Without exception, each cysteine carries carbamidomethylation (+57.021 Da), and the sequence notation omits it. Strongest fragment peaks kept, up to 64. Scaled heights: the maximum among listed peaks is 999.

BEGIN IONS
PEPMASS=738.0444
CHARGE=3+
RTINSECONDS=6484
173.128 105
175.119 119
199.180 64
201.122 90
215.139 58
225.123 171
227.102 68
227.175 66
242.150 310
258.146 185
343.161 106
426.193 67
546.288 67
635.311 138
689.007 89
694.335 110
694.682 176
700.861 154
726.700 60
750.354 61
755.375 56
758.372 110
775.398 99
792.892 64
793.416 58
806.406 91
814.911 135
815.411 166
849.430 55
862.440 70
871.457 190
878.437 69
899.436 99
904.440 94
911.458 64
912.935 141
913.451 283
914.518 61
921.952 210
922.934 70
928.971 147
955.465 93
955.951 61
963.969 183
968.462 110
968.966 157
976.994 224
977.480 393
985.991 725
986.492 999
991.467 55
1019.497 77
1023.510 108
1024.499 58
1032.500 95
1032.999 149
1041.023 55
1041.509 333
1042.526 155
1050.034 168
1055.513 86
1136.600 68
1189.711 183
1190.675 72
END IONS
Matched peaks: 546.288 [y5], 775.398 [y7], 1023.510 [y9], 1136.600 [y10], 758.372 [y13^2], 814.911 [y14^2], 871.457 [y15^2], 928.971 [y16^2], 985.991 [y17^2], 242.150 [b2], 258.146 [y2-H2O], 806.406 [y14-NH3^2], 976.994 [y17-H2O^2], 977.480 [y17-NH3^2], 1041.023 [y18-H2O^2], 1041.509 [y18-NH3^2], 225.123 [b2-NH3], 199.180 [internal II-CO], 215.139 [internal LT], 227.175 [internal II], 343.161 [internal NDI], 815.411 [y14^2 13C], 986.492 [y17^2 13C]
Top candidate: IQNDIIDILLTFTQGVNEK plus a calcium ion in place of two protons (+37.947 Da), site not determined 90%
Protein's organism: Homo sapiens
Precursor neutral mass: 2211.111 Da

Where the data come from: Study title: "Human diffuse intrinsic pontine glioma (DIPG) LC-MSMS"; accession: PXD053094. This sample is of Homo sapiens origin. Conditions of this sample: material: anti-Flag immunoprecipitate from whole-cell lysate; extract: Flag affinity pull-down, SDS-PAGE gel bands. For digestion, trypsin was used. Measured on Q Exactive HF (HCD).